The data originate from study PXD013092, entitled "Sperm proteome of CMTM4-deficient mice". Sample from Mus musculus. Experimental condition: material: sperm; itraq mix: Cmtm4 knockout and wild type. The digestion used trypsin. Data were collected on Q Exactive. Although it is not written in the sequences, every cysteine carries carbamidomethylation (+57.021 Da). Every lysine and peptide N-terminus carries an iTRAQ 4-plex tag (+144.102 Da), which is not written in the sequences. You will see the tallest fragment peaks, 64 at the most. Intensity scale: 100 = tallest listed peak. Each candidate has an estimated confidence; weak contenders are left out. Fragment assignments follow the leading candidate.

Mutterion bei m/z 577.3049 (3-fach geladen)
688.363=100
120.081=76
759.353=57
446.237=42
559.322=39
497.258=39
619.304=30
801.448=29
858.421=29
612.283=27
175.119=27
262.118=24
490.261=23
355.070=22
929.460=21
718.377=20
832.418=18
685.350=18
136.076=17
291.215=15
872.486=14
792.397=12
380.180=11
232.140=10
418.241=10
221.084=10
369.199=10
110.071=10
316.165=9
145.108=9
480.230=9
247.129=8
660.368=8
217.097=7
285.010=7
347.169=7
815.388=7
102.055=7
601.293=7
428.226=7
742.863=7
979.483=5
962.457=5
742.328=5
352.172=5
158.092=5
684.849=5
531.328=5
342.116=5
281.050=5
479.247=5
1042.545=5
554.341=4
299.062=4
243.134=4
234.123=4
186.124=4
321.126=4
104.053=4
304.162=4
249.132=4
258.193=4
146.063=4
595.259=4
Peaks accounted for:
175.119,y1
232.140,y2
369.199,y3
497.258,y4
249.132,y4²⁺
612.283,y5
759.353,y6
380.180,y6²⁺
858.421,y7
929.460,y8
1042.545,y9
347.169,b2
446.237,b3
559.322,b4
688.363,b5
801.448,b6
872.486,b7
158.092,y1-NH3
352.172,y3-NH3
479.247,y4-H2O
480.230,y4-NH3
595.259,y5-NH3
742.328,y6-NH3
428.226,b3-H2O
418.241,a3
531.328,a4
660.368,a5
243.134,int. LE
102.055,E immonium
110.071,H immonium
120.081,F immonium
145.108,tag ion
Peptide call: DSVLELAVFDQHGR
Estimated confidence: near certain
Chemical formula: C73[13C]3H120N21[15N]O24; Mass error: +0.7 ppm; Intensity explained: 66%; Bond coverage: 12 of 13; Observed mass: 1728.893 Da; Residues the ladder does not order: D1-S2